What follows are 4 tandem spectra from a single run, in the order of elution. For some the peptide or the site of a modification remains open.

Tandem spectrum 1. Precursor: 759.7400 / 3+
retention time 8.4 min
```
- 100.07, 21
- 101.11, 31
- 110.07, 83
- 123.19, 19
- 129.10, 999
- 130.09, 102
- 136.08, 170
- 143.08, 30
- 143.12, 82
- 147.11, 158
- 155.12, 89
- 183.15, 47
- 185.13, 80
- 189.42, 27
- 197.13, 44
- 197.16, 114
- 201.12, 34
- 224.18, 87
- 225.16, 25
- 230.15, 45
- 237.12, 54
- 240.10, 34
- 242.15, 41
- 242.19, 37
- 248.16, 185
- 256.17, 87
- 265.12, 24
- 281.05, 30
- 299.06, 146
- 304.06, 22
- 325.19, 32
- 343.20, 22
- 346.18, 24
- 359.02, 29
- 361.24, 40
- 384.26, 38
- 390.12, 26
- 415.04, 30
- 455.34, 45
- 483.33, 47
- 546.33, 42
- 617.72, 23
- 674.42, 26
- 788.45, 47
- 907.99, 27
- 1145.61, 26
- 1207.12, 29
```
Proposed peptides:
1. KLAAVTYN(deam)GVDNNKNKGQLTK	low, 60%
2. KLAAVTYNGVDN(deam)NKNKGQLTK	very low, 10%
3. KLAAVTYNGVDNN(deam)KNKGQLTK	very low, 10%
The doubt is over which residue is modified.
Taxon: Homo sapiens
Ion assignments (top candidate):
```
- 100.07, 21 (unknown)
- 101.11, 31 (a1)
- 110.07, 83 (unknown)
- 123.19, 19 (unknown)
- 129.10, 999 (y1-18)
- 130.09, 102 (y1-17)
- 136.08, 170 (imm(Y))
- 143.08, 30 (unknown)
- 143.12, 82 (unknown)
- 147.11, 158 (y1)
- 155.12, 89 (unknown)
- 183.15, 47 (unknown)
- 185.13, 80 (unknown)
- 189.42, 27 (unknown)
- 197.13, 44 (unknown)
- 197.16, 114 (unknown)
- 201.12, 34 (unknown)
- 224.18, 87 (b2-18)
- 225.16, 25 (b2-17)
- 230.15, 45 (y2-18)
- 237.12, 54 (unknown)
- 240.10, 34 (unknown)
- 242.15, 41 (AAV internal)
- 242.19, 37 (b2)
- 248.16, 185 (y2)
- 256.17, 87 (LAA internal)
- 265.12, 24 (unknown)
- 281.05, 30 (unknown)
- 299.06, 146 (unknown)
- 304.06, 22 (unknown)
- 325.19, 32 (QLT-18 internal)
- 343.20, 22 (QLT internal)
- 346.18, 24 (unknown)
- 359.02, 29 (unknown)
- 361.24, 40 (y3)
- 384.26, 38 (b4)
- 390.12, 26 (unknown)
- 415.04, 30 (unknown)
- 455.34, 45 (a5)
- 483.33, 47 (b5)
- 546.33, 42 (y5)
- 617.72, 23 (unknown)
- 674.42, 26 (y6)
- 788.45, 47 (y7)
- 907.99, 27 (unknown)
- 1145.61, 26 (unknown)
- 1207.12, 29 (unknown)
```

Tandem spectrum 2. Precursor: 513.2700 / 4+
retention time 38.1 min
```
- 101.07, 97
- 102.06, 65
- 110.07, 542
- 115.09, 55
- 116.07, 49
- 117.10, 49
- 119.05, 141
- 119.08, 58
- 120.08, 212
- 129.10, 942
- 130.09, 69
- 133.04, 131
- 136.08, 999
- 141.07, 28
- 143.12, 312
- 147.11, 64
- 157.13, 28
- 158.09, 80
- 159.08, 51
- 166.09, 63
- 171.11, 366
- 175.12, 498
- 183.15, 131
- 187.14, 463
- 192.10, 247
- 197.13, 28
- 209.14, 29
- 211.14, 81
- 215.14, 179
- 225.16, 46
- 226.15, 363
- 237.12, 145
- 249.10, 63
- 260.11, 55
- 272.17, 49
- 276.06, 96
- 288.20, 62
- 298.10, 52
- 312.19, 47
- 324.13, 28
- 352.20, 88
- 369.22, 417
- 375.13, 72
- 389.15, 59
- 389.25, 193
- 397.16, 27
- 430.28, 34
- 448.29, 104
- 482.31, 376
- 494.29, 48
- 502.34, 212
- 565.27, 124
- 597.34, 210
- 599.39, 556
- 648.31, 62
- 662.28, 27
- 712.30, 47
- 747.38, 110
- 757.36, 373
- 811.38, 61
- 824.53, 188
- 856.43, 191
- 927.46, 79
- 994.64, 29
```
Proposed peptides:
1. YTC(cam)HVQ(deam)HEGLPKPLTLR	high, 85%
2. YTC(cam)HVQHEGLPKPLTLR via the M+1 peak	very low, 10%
A deamidated peptide is hard to tell from a heavier isotope of the unmodified one.
Bond coverage: 7 of 16
Ion assignments (top candidate):
```
- 101.07, 97 (unknown)
- 102.06, 65 (imm(E))
- 110.07, 542 (imm(H))
- 115.09, 55 (unknown)
- 116.07, 49 (unknown)
- 117.10, 49 (unknown)
- 119.05, 141 (unknown)
- 119.08, 58 (unknown)
- 120.08, 212 (unknown)
- 129.10, 942 (unknown)
- 130.09, 69 (unknown)
- 133.04, 131 (imm(C(cam)))
- 136.08, 999 (imm(Y))
- 141.07, 28 (unknown)
- 143.12, 312 (unknown)
- 147.11, 64 (unknown)
- 157.13, 28 (unknown)
- 158.09, 80 (y1-17)
- 159.08, 51 (unknown)
- 166.09, 63 (unknown)
- 171.11, 366 (unknown)
- 175.12, 498 (y1)
- 183.15, 131 (unknown)
- 187.14, 463 (unknown)
- 192.10, 247 (unknown)
- 197.13, 28 (unknown)
- 209.14, 29 (unknown)
- 211.14, 81 (unknown)
- 215.14, 179 (unknown)
- 225.16, 46 (unknown)
- 226.15, 363 (unknown)
- 237.12, 145 (a2)
- 249.10, 63 (unknown)
- 260.11, 55 (unknown)
- 272.17, 49 (unknown)
- 276.06, 96 (unknown)
- 288.20, 62 (y2)
- 298.10, 52 (unknown)
- 312.19, 47 (PLT internal)
- 324.13, 28 (HEG internal)
- 352.20, 88 (unknown)
- 369.22, 417 (unknown)
- 375.13, 72 (unknown)
- 389.15, 59 (unknown)
- 389.25, 193 (y3)
- 397.16, 27 (C(cam)HV internal)
- 430.28, 34 (unknown)
- 448.29, 104 (unknown)
- 482.31, 376 (unknown)
- 494.29, 48 (unknown)
- 502.34, 212 (y4)
- 565.27, 124 (unknown)
- 597.34, 210 (unknown)
- 599.39, 556 (y5)
- 648.31, 62 (unknown)
- 662.28, 27 (unknown)
- 712.30, 47 (unknown)
- 747.38, 110 (unknown)
- 757.36, 373 (unknown)
- 811.38, 61 (unknown)
- 824.53, 188 (y7)
- 856.43, 191 (unknown)
- 927.46, 79 (unknown)
- 994.64, 29 (y9)
```

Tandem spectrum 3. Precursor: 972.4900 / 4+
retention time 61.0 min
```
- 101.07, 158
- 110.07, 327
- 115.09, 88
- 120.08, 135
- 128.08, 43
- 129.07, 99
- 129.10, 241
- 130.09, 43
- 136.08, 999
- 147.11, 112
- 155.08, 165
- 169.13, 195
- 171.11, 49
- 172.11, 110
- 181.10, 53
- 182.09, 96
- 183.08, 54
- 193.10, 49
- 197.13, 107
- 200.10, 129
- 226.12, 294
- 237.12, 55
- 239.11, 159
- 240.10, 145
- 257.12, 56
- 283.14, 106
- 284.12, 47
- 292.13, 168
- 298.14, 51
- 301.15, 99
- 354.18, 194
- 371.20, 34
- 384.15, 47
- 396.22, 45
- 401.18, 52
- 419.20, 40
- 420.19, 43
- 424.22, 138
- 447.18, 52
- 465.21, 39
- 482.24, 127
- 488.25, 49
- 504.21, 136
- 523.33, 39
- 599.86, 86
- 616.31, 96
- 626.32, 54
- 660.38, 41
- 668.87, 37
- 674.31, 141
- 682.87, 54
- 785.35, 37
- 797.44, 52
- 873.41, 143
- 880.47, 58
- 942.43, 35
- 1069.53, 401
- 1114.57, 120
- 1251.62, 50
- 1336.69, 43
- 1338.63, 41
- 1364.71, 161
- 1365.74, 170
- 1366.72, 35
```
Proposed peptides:
1. RPLEQQQPHHIPTSAPVYQQPQQQPVAQSYGGYK via the M+1 peak	low, 55%
2. RPLEQQQPHHIPTSAPVYQQ(deam)PQQQPVAQSYGGYK	very low, 10%
3. RPLEQQQPHHIPTSAPVYQ(deam)QPQQQPVAQSYGGYK	very low, 10%
4. RPLEQQQPHHIPTSAPVYQQPQ(deam)QQPVAQSYGGYK	very low, 5%
Ion assignments (top candidate):
```
- 101.07, 158 (imm(Q))
- 110.07, 327 (imm(H))
- 115.09, 88 (unknown)
- 120.08, 135 (unknown)
- 128.08, 43 (unknown)
- 129.07, 99 (unknown)
- 129.10, 241 (y1-18)
- 130.09, 43 (y1-17)
- 136.08, 999 (imm(Y))
- 147.11, 112 (y1)
- 155.08, 165 (unknown)
- 169.13, 195 (unknown)
- 171.11, 49 (unknown)
- 172.11, 110 (unknown)
- 181.10, 53 (unknown)
- 182.09, 96 (unknown)
- 183.08, 54 (unknown)
- 193.10, 49 (unknown)
- 197.13, 107 (unknown)
- 200.10, 129 (unknown)
- 226.12, 294 (unknown)
- 237.12, 55 (unknown)
- 239.11, 159 (unknown)
- 240.10, 145 (unknown)
- 257.12, 56 (unknown)
- 283.14, 106 (unknown)
- 284.12, 47 (unknown)
- 292.13, 168 (unknown)
- 298.14, 51 (unknown)
- 301.15, 99 (unknown)
- 354.18, 194 (QQP internal)
- 371.20, 34 (unknown)
- 384.15, 47 (unknown)
- 396.22, 45 (QPVA internal)
- 401.18, 52 (unknown)
- 419.20, 40 (unknown)
- 420.19, 43 (YQQ internal)
- 424.22, 138 (y4)
- 447.18, 52 (unknown)
- 465.21, 39 (unknown)
- 482.24, 127 (QQQP internal)
- 488.25, 49 (PVYQ internal)
- 504.21, 136 (unknown)
- 523.33, 39 (unknown)
- 599.86, 86 (unknown)
- 616.31, 96 (PVYQQ internal)
- 626.32, 54 (b10^2)
- 660.38, 41 (unknown)
- 668.87, 37 (unknown)
- 674.31, 141 (y6)
- 682.87, 54 (b11^2)
- 785.35, 37 (y7-17)
- 797.44, 52 (unknown)
- 873.41, 143 (y8)
- 880.47, 58 (b7)
- 942.43, 35 (unknown)
- 1069.53, 401 (y10)
- 1114.57, 120 (b9)
- 1251.62, 50 (b10)
- 1336.69, 43 (b23-17^2)
- 1338.63, 41 (unknown)
- 1364.71, 161 (b11)
- 1365.74, 170 (unknown)
- 1366.72, 35 (unknown)
```

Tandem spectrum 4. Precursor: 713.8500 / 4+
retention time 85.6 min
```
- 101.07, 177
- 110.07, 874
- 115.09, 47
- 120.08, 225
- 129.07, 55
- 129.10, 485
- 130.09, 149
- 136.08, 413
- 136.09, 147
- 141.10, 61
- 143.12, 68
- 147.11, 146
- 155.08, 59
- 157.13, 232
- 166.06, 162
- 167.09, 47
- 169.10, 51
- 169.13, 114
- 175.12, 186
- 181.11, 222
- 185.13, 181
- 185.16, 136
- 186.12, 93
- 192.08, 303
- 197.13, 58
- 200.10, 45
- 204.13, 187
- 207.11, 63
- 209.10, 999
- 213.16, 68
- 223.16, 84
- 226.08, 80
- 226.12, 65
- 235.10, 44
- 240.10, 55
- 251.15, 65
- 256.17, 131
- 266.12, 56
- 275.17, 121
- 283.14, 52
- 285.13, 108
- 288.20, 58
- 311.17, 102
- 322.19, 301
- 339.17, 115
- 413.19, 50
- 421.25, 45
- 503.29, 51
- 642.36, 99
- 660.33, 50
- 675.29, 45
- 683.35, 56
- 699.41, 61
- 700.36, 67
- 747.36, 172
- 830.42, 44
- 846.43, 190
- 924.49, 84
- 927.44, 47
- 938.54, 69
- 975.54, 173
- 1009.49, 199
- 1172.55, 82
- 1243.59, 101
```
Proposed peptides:
1. AHIVFDFHQAADGIQ(deam)EQQRQEQAGK	very low, 15%
2. AHIVFDFHQ(deam)AADGIQEQQRQEQAGK	very low, 15%
3. AHIVFDFHQAADGIQEQQRQEQAGK via the M+1 peak	very low, 15%
4. AHIVFDFHQAADGIQEQ(deam)QRQEQAGK	very low, 15%
Ion assignments (top candidate):
```
- 101.07, 177 (imm(Q))
- 110.07, 874 (imm(H))
- 115.09, 47 (unknown)
- 120.08, 225 (imm(F))
- 129.07, 55 (unknown)
- 129.10, 485 (y1-18)
- 130.09, 149 (y1-17)
- 136.08, 413 (unknown)
- 136.09, 147 (unknown)
- 141.10, 61 (unknown)
- 143.12, 68 (unknown)
- 147.11, 146 (y1)
- 155.08, 59 (unknown)
- 157.13, 232 (unknown)
- 166.06, 162 (unknown)
- 167.09, 47 (unknown)
- 169.10, 51 (unknown)
- 169.13, 114 (unknown)
- 175.12, 186 (unknown)
- 181.11, 222 (a2)
- 185.13, 181 (unknown)
- 185.16, 136 (unknown)
- 186.12, 93 (y2-18)
- 192.08, 303 (unknown)
- 197.13, 58 (unknown)
- 200.10, 45 (unknown)
- 204.13, 187 (y2)
- 207.11, 63 (unknown)
- 209.10, 999 (b2)
- 213.16, 68 (unknown)
- 223.16, 84 (unknown)
- 226.08, 80 (unknown)
- 226.12, 65 (unknown)
- 235.10, 44 (unknown)
- 240.10, 55 (unknown)
- 251.15, 65 (unknown)
- 256.17, 131 (unknown)
- 266.12, 56 (unknown)
- 275.17, 121 (y3)
- 283.14, 52 (unknown)
- 285.13, 108 (unknown)
- 288.20, 58 (unknown)
- 311.17, 102 (unknown)
- 322.19, 301 (b3)
- 339.17, 115 (unknown)
- 413.19, 50 (FHQ internal)
- 421.25, 45 (b4)
- 503.29, 51 (unknown)
- 642.36, 99 (unknown)
- 660.33, 50 (y6)
- 675.29, 45 (unknown)
- 683.35, 56 (b6)
- 699.41, 61 (unknown)
- 700.36, 67 (unknown)
- 747.36, 172 (unknown)
- 830.42, 44 (b7)
- 846.43, 190 (unknown)
- 924.49, 84 (unknown)
- 927.44, 47 (unknown)
- 938.54, 69 (unknown)
- 975.54, 173 (unknown)
- 1009.49, 199 (unknown)
- 1172.55, 82 (unknown)
- 1243.59, 101 (unknown)
```

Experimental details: Material from Homo sapiens was analysed. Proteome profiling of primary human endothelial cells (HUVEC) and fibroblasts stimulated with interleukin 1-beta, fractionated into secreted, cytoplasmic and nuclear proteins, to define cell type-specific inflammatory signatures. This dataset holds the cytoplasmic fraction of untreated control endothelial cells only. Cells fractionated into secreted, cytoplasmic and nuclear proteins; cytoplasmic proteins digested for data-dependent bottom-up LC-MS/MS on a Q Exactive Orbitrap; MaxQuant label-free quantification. Sample details: strain: HUVEC (primary human umbilical vein endothelial cells); material: endothelial cells; extract: cytoplasmic protein fraction; treatment: untreated control; method: Q Exactive, data-dependent acquisition, label-free. enzyme=trypsin. The experiment used HCD for fragmentation.